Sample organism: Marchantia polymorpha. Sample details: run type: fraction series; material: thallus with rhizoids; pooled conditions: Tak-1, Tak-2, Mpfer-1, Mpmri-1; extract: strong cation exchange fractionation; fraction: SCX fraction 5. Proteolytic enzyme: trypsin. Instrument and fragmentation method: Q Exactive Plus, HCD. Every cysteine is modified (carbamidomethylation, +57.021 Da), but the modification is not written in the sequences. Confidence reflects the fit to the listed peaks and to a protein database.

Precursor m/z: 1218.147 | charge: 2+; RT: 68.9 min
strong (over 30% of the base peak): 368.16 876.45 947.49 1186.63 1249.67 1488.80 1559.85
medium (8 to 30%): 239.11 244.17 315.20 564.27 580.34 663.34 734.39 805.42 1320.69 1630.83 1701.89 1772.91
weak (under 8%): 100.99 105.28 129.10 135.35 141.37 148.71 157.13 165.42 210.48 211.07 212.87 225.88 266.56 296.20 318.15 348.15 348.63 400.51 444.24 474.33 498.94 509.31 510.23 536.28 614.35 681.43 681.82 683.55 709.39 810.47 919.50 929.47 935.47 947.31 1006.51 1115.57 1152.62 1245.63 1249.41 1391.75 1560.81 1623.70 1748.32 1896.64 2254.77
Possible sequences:
  THEPVVAAAAPAAPPASSPVAVEAPK [99%]
PTMs: none | Molecular formula: C109H175N29O34 | Theoretical neutral mass: 2434.2856 Da | Intensity explained: 74% | Organism: Marchantia polymorpha | Precursor neutral mass: 2434.279 Da | Stretches of unproven order: T1-H2, P4-V5, P15-S18, P19-V20, A21-V22, P25-K26
Peak annotations: y2 = 244.17, y3 = 315.20, y4 = 444.24, y6 = 614.35, y8 = 810.47, y12 = 1152.62, y13 = 1249.67, y15 = 1391.75, y16 = 1488.80, y17 = 1559.85, y19 = 1701.89, b2 = 239.11, b3 = 368.16, b5 = 564.27, b6 = 663.34, b7 = 734.39, b8 = 805.42, b9 = 876.45, b10 = 947.49, b12 = 1115.57, b13 = 1186.63, y1-H2O = 129.10, b10-H2O = 929.47, a10 = 919.50, PVV internal = 296.20, PVVAAA internal = 509.31